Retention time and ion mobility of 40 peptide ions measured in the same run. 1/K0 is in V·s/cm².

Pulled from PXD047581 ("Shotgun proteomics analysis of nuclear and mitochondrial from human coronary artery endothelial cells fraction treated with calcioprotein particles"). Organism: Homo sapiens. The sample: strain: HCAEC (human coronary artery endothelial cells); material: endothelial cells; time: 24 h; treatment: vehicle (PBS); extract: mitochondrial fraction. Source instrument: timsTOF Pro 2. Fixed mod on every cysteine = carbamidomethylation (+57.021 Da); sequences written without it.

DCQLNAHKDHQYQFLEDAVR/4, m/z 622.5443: 23.7 min, 1/K0 0.860
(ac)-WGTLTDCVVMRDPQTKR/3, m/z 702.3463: 36.9 min, 1/K0 0.942
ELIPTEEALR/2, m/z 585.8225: 28.9 min, 1/K0 0.918
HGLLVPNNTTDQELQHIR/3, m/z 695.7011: 24.3 min, 1/K0 0.942
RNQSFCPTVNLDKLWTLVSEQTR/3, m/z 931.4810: 48.3 min, 1/K0 1.017
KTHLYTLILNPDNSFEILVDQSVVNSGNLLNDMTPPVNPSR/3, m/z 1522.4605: 52.5 min, 1/K0 1.290
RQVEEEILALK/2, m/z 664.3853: 25.3 min, 1/K0 0.954
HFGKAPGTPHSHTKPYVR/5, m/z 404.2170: 8.3 min, 1/K0 0.775
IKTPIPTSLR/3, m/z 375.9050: 21.6 min, 1/K0 0.762
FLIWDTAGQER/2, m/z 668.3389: 37.9 min, 1/K0 0.937
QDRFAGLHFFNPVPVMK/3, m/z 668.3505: 41.0 min, 1/K0 0.901
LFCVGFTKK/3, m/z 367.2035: 21.4 min, 1/K0 0.698
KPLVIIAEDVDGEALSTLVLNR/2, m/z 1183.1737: 49.6 min, 1/K0 1.288
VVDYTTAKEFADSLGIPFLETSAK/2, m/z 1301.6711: 51.0 min, 1/K0 1.417
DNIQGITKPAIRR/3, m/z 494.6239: 14.0 min, 1/K0 0.783
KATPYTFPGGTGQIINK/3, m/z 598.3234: 25.1 min, 1/K0 0.811
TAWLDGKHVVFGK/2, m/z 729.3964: 24.4 min, 1/K0 1.037
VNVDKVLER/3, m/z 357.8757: 15.6 min, 1/K0 0.688
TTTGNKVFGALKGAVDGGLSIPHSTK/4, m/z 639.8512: 34.0 min, 1/K0 0.921
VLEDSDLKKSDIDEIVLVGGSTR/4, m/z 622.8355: 35.5 min, 1/K0 0.916
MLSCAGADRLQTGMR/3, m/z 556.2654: 18.3 min, 1/K0 0.815
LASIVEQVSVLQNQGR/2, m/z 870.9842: 37.7 min, 1/K0 1.079
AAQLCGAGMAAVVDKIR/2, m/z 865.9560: 32.1 min, 1/K0 1.175
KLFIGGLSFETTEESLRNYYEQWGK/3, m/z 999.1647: 48.2 min, 1/K0 1.121
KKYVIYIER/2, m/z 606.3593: 13.2 min, 1/K0 0.915
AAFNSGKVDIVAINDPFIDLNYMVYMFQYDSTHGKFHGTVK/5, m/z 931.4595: 52.1 min, 1/K0 1.091
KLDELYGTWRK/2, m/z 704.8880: 18.7 min, 1/K0 0.979
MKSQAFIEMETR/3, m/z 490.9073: 19.7 min, 1/K0 0.771
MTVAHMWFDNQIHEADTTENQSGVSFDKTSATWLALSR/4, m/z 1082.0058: 44.9 min, 1/K0 1.056
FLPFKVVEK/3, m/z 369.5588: 27.3 min, 1/K0 0.708
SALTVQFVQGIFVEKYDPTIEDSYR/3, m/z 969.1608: 49.0 min, 1/K0 1.025
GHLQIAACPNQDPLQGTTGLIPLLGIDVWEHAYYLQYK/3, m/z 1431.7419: 52.7 min, 1/K0 1.287
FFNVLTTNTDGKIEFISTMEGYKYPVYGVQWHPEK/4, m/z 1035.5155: 48.0 min, 1/K0 1.175
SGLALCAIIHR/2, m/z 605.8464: 30.5 min, 1/K0 0.932
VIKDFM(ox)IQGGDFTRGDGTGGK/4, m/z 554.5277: 23.4 min, 1/K0 0.872
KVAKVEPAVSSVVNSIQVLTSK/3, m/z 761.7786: 39.7 min, 1/K0 0.944
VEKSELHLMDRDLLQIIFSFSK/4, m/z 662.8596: 51.6 min, 1/K0 0.809
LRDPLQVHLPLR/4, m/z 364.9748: 30.8 min, 1/K0 0.730
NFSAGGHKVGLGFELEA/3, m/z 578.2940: 33.4 min, 1/K0 0.808
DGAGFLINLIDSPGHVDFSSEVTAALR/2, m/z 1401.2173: 52.5 min, 1/K0 1.389